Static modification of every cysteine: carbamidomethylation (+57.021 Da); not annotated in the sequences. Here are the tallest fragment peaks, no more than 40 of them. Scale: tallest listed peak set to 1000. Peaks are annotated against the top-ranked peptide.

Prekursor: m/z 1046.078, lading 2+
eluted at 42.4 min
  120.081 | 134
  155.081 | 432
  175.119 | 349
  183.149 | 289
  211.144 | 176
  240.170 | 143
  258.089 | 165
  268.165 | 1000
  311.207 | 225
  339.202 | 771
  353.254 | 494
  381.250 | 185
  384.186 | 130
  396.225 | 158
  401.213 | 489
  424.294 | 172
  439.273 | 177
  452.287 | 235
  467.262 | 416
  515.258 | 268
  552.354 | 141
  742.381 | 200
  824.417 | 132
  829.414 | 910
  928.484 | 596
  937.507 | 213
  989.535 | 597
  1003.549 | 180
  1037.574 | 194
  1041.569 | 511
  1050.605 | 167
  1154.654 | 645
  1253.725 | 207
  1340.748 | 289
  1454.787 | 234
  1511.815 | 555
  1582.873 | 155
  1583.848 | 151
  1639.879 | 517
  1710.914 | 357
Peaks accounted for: 155.081 PG internal | 175.119 y1 | 183.149 a2 | 211.144 b2 | 240.170 a3 | 268.165 b3 | 339.202 PGLA internal | 353.254 a4 | 381.250 b4 | 384.186 y3-NH3 | 396.225 PGLAG internal | 401.213 y3 | 424.294 a5 | 452.287 b5 | 467.262 PGLAGA internal | 515.258 y4 | 742.381 y6 | 829.414 y7 | 928.484 y8 | 937.507 b11 | 989.535 y20++ | 1037.574 prec-NH3++ | 1041.569 y9 | 1050.605 b12 | 1154.654 y10 | 1253.725 y11 | 1340.748 y12 | 1454.787 y13 | 1511.815 y14 | 1582.873 y15 | 1639.879 y16 | 1710.914 y17
Candidate sequences:
#1 IPGLAGAGNSVLLVSNLNPER	very strong
Modified residues: none | Molecular formula: C91H155N27O29 | From protein: Polypyrimidine tract-binding protein 1 (PTBP1, P26599) | Protein positions: 354-374 | Taxon: Homo sapiens

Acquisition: Material from Homo sapiens was analysed. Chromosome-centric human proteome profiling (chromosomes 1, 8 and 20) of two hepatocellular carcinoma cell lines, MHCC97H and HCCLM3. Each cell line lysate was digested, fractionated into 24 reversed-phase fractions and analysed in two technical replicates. Sample conditions: run type: fraction series; strain: MHCC97H; material: cells; health: hepatocellular carcinoma; method: Q Exactive, data-dependent LC-MS/MS. MS2 fragmentation method: HCD.